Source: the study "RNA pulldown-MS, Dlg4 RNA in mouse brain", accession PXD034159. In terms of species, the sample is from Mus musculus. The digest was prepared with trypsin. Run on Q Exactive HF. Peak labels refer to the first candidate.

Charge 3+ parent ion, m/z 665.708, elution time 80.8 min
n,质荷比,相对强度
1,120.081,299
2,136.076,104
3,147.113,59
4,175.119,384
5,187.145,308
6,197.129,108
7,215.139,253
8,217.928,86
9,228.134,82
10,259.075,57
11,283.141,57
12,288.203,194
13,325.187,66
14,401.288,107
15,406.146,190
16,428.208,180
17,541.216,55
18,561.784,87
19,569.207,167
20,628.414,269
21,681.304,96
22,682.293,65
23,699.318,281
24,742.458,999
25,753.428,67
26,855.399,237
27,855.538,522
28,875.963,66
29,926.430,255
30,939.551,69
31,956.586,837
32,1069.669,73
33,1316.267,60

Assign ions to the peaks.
[(742.458, "y6"), (956.586, "y8"), (855.538, "y7"), (175.119, "y1"), (187.145, "internal IT-CO"), (120.081, "immonium F"), (699.318, "b5"), (628.414, "y5"), (926.430, "b8"), (215.139, "internal IT"), (855.399, "b7"), (288.203, "y2"), (406.146, "b3-NH3"), (569.207, "b4-NH3"), (197.129, "internal IT-H2O"), (401.288, "y3"), (136.076, "immonium Y"), (681.304, "b5-H2O"), (228.134, "internal LN"), (1069.669, "y9"), (939.551, "y8-NH3"), (682.293, "b5-NH3"), (259.075, "b2-NH3")]

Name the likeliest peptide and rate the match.
1. QM(ox)FYIVGAITLNNLLLR (0.99)